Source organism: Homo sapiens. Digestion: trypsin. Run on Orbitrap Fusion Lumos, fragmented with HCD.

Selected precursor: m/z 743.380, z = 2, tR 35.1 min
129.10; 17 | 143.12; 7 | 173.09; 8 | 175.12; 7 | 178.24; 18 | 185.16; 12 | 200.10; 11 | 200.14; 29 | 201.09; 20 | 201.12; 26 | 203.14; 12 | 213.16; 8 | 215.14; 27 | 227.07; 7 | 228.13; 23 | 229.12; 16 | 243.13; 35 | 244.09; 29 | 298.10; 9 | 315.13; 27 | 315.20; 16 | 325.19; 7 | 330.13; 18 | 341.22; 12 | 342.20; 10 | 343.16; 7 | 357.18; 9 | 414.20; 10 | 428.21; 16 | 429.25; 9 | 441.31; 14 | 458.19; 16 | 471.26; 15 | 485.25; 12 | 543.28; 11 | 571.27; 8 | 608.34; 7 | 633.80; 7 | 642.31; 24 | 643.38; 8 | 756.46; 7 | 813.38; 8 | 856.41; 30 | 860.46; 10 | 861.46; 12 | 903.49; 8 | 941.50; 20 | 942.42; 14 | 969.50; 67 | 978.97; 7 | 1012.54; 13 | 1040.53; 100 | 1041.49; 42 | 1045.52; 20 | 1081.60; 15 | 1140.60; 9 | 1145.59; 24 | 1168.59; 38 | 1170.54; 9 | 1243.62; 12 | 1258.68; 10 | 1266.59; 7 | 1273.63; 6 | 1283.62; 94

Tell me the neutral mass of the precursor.
Taking the proton mass 1.00728 off the m/z and then multiplying by 2 gives 1484.745 Da.

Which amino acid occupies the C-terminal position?
Alanine, i.e. A.

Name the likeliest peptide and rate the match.
LEVERDNLAQDLA
Certainty: 0.99

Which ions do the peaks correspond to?
* 1040.53 = b9
* 1283.62 = b11
* 969.50 = b8
* 1168.59 = b10
* 243.13 = b2
* 856.41 = b7
* 200.14 = int(NL-CO)
* 244.09 = int(QD)
* 215.14 = a2
* 315.13 = int(AQD)
* 201.12 = int(EV-CO)
* 642.31 = b11^2+
* 228.13 = int(NL)
* 941.50 = a8
* 229.12 = int(EV)
* 428.21 = y4-H2O
* 1012.54 = a9
* 485.25 = b8^2+
* 203.14 = y2
* 1243.62 = y11
* 200.10 = int(AQ)
* 414.20 = int(DNLA)
* 342.20 = b3
* 1140.60 = a10
* 357.18 = int(QDL)
* 1266.59 = b11-NH3
* 633.80 = b11-NH3^2+
* 343.16 = int(DNL)

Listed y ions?
y2 and y11.

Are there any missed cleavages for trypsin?
Yes: after R5 (1 in all).